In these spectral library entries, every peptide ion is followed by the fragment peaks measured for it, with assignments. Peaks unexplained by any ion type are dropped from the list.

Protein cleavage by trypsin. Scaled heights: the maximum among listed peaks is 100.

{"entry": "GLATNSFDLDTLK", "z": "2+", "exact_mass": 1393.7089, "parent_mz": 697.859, "mzs": [120.080,143.115,171.112,216.097,242.150,260.192,325.186,361.246,476.275,704.383,851.452,920.473,938.483,1035.503,1052.523,1135.543,1135.555,1153.574,1206.597,1224.609], "intensities": [24,100,71,10,26,7,8,16,18,44,51,9,70,17,59,8,9,45,19,25], "ann": ["F immonium","a2","b2","int. TN","b3","y2","b4-18","y3","y4","y6","y7","y8-18","y8","y9-17","y9","b11","y10-18","y10","y11-18","y11"]}
Reliability: 99%

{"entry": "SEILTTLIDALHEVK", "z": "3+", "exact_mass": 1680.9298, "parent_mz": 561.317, "mzs": [110.071,130.086,175.106,187.144,189.087,197.129,203.102,215.139,217.082,227.175,246.181,267.110,298.176,316.187,330.166,375.223,696.403,811.431,924.516,1037.598,1138.646,1239.695,1352.784], "intensities": [7,12,7,22,82,9,11,20,100,17,9,6,36,10,22,6,23,82,87,37,47,52,14], "ann": ["H immonium","y1-17","int. TT-28","int. LT-28","a2","int. LT-18","int. TT","int. LT","b2","int. IL","y2","int. HE","int. LTT-18","int. LTT","b3","y3","y6","y7","y8","y9","y10","y11","y12"]}
Reliability: 99%

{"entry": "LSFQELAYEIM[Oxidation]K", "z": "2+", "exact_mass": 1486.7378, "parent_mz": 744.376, "mzs": [120.081,129.102,147.113,183.112,201.123,294.149,330.184,343.237,405.179,407.233,472.277,477.236,492.210,536.278,699.336,706.375,770.375,819.459,883.460,948.507,1012.504,1076.564,1122.554,1140.556], "intensities": [100,35,8,6,20,29,11,6,10,20,7,9,11,17,49,29,37,27,36,33,43,13,8,12], "ann": ["F immonium","y1-18","y1","b2-18","b2","y2","b3-18","y3-64","int. FQE","y3","y4-64","int. ELAY","int. SFQE","y4","y5","y6-64","y6","y7-64","y7","y8-64","y8","y9-64","y9-18","y9"]}
Reliability: 99%